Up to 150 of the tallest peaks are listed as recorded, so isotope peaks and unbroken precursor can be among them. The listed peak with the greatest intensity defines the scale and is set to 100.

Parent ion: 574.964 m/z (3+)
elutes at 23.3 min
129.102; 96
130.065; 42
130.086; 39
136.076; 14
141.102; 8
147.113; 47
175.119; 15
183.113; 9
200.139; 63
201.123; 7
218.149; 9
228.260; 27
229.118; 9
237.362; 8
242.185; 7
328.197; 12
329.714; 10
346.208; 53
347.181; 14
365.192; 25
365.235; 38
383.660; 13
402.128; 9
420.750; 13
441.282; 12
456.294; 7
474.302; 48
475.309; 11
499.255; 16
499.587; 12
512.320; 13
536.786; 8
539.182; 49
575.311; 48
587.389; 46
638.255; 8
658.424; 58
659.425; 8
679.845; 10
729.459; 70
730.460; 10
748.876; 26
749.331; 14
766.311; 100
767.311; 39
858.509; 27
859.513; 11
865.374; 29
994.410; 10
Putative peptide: NLHNDGDVEAALKGAAK
Match probability: 99%
Modifications: none
Formula: C72H119N23O26
Monoisotopic mass: 1721.8697 Da
Matched intensity: 75%
Observed mass: 1721.870 Da
Order not shown by the fragments: N1-L2, N4-D7, G14-A15
Ions assigned: y1-H2O+ at 129.102; y1-NH3+ at 130.086; y1+ at 147.113; a2+ at 200.139; y2-NH3+ at 201.123; y2+ at 218.149; int(VE) at 229.118; int(LK) at 242.185; y4-H2O+ at 328.197; y7++ at 329.714; y4+ at 346.208; b3-H2O+ at 347.181; b3+ at 365.192; y8++ at 365.235; b7++ at 383.660; y9-H2O++ at 420.750; y5+ at 474.302; y5+ isotope at 475.309; y15+++ at 499.255; y15+++ isotope at 499.587; y6+ at 587.389; y7+ at 658.424; y7+ isotope at 659.425; y14++ at 679.845; y8+ at 729.459; y8+ isotope at 730.460; b7+ at 766.311; b7+ isotope at 767.311; y9+ at 858.509; y9+ isotope at 859.513; b8+ at 865.374; b9+ at 994.410

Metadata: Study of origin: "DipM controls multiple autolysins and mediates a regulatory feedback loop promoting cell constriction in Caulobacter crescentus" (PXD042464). The sample is from Caulobacter vibrioides. Sample details: strain: NA1000 derivative; material: cells; extract: anti-FLAG co-immunoprecipitation after formaldehyde crosslinking. Digestion: trypsin. Acquired on Q Exactive Plus with HCD.